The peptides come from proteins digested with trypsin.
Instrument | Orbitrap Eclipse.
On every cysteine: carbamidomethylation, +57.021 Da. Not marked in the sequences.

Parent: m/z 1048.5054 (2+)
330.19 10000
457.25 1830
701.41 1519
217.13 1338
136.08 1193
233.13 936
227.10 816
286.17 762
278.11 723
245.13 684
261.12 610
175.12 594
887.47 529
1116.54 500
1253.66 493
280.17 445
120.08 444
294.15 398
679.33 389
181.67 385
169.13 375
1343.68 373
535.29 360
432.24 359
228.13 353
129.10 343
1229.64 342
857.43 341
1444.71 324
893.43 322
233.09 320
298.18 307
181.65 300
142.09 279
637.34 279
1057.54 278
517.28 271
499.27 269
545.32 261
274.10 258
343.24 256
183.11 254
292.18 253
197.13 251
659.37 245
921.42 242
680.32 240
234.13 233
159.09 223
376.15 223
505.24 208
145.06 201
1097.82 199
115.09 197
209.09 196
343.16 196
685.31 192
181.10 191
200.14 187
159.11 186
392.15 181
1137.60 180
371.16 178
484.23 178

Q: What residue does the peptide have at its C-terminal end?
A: The residue is arginine (R).

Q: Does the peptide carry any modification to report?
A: Nope.

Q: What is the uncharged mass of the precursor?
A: The neutral mass is 2094.996 Da, from (m/z − 1.00728) × 2.

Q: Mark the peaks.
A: y1 175.12, y3 432.24, y4 545.32, y6 701.41, y8 887.47, y10 1116.54, y11 1229.64, y12 1343.68, y13 1444.71, b2 278.11, b4 505.24, internal-LND 343.16, Imm-F 120.08, Imm-Y 136.08, Imm-W 159.09

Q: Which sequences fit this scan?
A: YNLNFTNLNDADGVIWAR
Estimated confidence: 0.90